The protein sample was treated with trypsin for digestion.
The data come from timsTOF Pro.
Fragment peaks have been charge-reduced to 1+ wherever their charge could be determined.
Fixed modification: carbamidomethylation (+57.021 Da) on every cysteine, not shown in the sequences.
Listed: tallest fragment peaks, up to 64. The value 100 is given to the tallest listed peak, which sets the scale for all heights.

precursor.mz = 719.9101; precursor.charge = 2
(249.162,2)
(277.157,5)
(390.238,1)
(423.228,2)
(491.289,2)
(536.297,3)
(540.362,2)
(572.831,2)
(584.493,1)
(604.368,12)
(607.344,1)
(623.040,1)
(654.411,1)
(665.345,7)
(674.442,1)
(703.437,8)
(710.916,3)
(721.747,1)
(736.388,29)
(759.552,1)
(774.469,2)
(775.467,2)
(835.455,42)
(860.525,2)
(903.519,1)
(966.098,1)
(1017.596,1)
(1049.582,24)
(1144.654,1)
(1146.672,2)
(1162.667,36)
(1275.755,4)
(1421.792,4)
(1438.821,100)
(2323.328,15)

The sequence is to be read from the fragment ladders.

The precursor appears at m/z 719.9101 with charge 2+; its neutral mass is 1437.806 Da.

For the y series, read from the C-terminus and start from water plus a proton (19.018):
y(n) 423.228: +404.210 = residues left unassigned
y(n) 665.345: +242.117 = a gap that may be E + L/I, or N + Q (this step gives no order)
y(n) 736.388: +71.043 = A
y(n) 835.455: +99.067 = V
y(n) 1049.582: +214.127 = a gap that may be L/I + T (this step gives no order)
y(n) 1162.667: +113.085 = L/I
y(n) 1275.755: +113.088 = L/I
Gap between the last y ion and the whole peptide (MH+): 163.06 = Y

The b ions, taken from the N-terminus, build up from a proton (1.007):
b2 277.157: +276.150 = a gap that may be L/I + Y (this step gives no order)
b3 390.238: +113.081 = L/I
b(n) 604.368: +214.130 = a gap that may be L/I + T (this step gives no order)
b(n) 703.437: +99.069 = V
b(n) 774.469: +71.032 = A
b(n) 903.519: +129.050 = E

Between the cleavages of b 903.519 and y 423.228, by the precursor mass: 113.07 = L/I

From these steps alone: YLL[gap 214.130]VAEL[gap 404.210]. I and L are not distinguished.

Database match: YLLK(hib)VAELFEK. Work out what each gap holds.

K(hib) accounts for the 214.130 gap (calc. 214.132).
FEK accounts for the 404.210 gap (calc. 404.206).
Calculated mass 1437.812 Da; observed 1437.806 Da.

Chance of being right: 90%
Marked peaks: a2 (249.16), b2 (277.16), b3 (390.24), y3 (423.23), y9-H2O²⁺ (572.83), b4 (604.37), y5 (665.35), b5 (703.44), precursor-H2O²⁺ (710.92), y6 (736.39), b6 (774.47), b6 M+1 (775.47), y7 (835.46), b7 (903.52), y8 (1049.58), y9-H2O (1144.65), y9 (1162.67), y10 (1275.76), precursor (1438.82)